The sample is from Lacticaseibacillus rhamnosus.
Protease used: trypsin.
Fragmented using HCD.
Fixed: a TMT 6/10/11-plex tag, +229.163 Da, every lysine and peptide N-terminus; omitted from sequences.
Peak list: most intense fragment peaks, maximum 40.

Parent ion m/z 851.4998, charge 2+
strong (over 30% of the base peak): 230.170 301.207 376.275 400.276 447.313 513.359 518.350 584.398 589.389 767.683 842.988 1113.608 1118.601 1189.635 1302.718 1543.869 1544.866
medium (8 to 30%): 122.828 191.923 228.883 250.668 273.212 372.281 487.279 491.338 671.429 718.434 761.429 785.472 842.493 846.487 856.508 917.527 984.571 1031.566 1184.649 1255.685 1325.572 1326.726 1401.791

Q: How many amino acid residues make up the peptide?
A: A total of 13 residues.

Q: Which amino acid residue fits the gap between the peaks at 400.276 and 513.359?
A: The step is 113.083; leucine or isoleucine (L/I) has residue mass 113.084 and matches it.

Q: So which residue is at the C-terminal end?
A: The residue is lysine (K).

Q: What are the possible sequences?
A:
1) AVIASNAQEAAAK, 0.99

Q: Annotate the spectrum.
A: intact tag 230.170, a1 273.212, b1 301.207, a2 372.281, y1 376.275, b2 400.276, y2 447.313, b3 513.359, y3 518.350, b4 584.398, y4 589.389, b5 671.429, y5 718.434, b6 785.472, parent-H2O²⁺ 842.493, parent-NH3²⁺ 842.988, y6 846.487, b7 856.508, y7 917.527, b8 984.571, y8 1031.566, b9 1113.608, y9 1118.601, b10 1184.649, y10 1189.635, b11 1255.685, y11 1302.718, b12 1326.726, y12 1401.791

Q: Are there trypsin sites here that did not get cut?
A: It has none.

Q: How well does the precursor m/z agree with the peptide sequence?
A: The theoretical m/z is 851.4986, which gives an error of +1.4 ppm.